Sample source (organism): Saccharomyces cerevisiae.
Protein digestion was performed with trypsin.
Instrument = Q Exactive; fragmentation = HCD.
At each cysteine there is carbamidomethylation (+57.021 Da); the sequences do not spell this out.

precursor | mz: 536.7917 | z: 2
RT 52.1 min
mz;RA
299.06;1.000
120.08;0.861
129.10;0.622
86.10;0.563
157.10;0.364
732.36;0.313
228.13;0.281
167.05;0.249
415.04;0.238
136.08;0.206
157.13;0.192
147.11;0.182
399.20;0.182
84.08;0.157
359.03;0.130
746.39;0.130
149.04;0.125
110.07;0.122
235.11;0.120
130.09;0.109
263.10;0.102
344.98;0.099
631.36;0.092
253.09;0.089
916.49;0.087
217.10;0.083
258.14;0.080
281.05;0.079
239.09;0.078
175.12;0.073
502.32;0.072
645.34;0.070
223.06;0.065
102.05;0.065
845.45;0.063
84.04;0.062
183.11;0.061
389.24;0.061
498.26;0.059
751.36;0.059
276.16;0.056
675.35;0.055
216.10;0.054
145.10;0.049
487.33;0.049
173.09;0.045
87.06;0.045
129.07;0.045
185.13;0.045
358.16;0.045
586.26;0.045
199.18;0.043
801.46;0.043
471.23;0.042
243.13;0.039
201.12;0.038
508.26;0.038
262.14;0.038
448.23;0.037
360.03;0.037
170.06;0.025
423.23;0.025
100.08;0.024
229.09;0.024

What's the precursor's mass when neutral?
Applying (m/z − 1.00728) × 2 yields 1071.569 Da.

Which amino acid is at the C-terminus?
Lysine, symbol K.

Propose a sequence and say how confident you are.
GVAISFVHDK, probability 99%

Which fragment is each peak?
mz,ion
120.08,imm. F
129.10,a2
86.10,imm. L/I
157.10,b2
732.36,y6
228.13,b3
157.13,AI-CO internal
147.11,y1
399.20,y3
84.08,imm. K-NH3
110.07,imm. H
235.11,SF internal
130.09,y1-NH3
253.09,HD internal
916.49,y8
217.10,SF-H2O internal
645.34,y5
845.45,y7
183.11,IS-H2O internal
498.26,y4
185.13,AI internal
471.23,SFVH internal
201.12,IS internal
262.14,y2
423.23,y7++

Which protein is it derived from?
ATP-dependent RNA helicase DBP5 (DBP5, P20449), residues 434 to 443.